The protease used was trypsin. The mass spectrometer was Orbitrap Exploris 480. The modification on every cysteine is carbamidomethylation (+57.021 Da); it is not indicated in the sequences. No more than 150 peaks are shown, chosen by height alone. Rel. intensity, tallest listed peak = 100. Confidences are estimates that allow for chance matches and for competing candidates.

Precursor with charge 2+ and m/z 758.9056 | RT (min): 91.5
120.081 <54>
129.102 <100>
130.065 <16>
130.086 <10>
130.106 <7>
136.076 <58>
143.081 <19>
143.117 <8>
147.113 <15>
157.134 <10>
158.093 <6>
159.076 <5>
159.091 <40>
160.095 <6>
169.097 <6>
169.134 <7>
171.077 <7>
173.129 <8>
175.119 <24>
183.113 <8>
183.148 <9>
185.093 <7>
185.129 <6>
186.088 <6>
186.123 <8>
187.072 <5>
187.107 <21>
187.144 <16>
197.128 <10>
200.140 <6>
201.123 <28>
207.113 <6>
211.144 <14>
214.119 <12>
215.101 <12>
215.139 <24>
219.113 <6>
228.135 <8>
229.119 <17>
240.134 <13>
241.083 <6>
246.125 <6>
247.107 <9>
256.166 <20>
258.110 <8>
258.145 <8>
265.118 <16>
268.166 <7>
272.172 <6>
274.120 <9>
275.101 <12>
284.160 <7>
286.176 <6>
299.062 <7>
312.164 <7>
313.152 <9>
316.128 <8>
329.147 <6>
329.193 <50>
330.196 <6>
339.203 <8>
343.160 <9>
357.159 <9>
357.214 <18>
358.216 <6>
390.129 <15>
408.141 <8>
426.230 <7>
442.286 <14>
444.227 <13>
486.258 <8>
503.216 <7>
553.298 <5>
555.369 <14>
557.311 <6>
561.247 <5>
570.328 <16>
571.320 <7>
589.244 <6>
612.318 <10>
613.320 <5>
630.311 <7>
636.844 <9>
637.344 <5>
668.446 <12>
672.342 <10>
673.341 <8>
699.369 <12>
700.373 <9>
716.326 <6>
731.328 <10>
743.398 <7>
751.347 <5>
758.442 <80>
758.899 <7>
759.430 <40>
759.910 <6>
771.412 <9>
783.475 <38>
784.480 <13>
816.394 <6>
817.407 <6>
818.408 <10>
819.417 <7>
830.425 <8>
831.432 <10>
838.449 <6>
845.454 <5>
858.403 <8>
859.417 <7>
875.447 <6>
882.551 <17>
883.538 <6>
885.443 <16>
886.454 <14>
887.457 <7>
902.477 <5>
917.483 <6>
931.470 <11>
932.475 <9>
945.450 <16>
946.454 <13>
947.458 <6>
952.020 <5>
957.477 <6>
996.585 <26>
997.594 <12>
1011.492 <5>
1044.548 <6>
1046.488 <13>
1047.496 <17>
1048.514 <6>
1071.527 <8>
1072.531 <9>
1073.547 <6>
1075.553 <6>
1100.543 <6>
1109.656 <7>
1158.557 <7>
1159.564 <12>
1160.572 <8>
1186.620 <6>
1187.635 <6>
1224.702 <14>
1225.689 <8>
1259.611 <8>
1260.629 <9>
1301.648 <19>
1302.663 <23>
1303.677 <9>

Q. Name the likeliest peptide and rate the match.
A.
1. EYDLNVDILLPGR - 0.99

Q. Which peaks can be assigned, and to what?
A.
136.08: imm. Y
158.09: y1-NH3
175.12: y1
265.12: a2
268.17: int LPG
275.10: b2-H2O
312.16: y3-NH3
329.15: int NVD
329.19: y3
330.20: y3 M+1
343.16: int DLN
390.13: b3-H2O
408.14: b3
442.29: y4
503.22: b4-H2O
555.37: y5
668.45: y6
716.33: b6-H2O
783.48: y7
784.48: y7 M+1
882.55: y8
996.59: y9
997.59: y9 M+1
1075.55: b9
1109.66: y10
1224.70: y11